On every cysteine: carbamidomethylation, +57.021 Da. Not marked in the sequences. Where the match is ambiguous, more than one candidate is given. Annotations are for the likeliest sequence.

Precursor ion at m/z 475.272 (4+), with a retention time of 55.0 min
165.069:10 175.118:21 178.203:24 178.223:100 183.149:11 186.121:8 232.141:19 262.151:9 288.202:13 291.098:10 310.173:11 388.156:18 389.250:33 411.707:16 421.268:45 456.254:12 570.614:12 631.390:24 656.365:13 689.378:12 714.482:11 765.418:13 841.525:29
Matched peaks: y1+ +R 175.118 | y2+ +I 288.202 | y3+ +T 389.250 | y4+ +K[GG] 631.390 | y6+ +PL 841.525 | y6++ 421.268 | y3-H2O++ 186.121 | internal-NVK[GG] 456.254
What it could be: {"M[Oxidation]QLNVK[GG]NVPLK[GG]TIR": 0.40}

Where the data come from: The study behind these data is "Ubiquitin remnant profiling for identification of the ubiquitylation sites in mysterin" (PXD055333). Sample species: Homo sapiens. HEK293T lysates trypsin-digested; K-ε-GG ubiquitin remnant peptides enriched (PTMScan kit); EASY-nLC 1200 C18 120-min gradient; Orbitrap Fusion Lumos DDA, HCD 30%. Sample conditions: strain: HEK293T; material: cells; genotype: mysterin RZ finger mutant (H4509A) overexpression; extract: K-ε-GG ubiquitin remnant peptide enrichment. Digestion enzyme: trypsin. How were the spectra acquired? On Orbitrap Fusion Lumos, using HCD.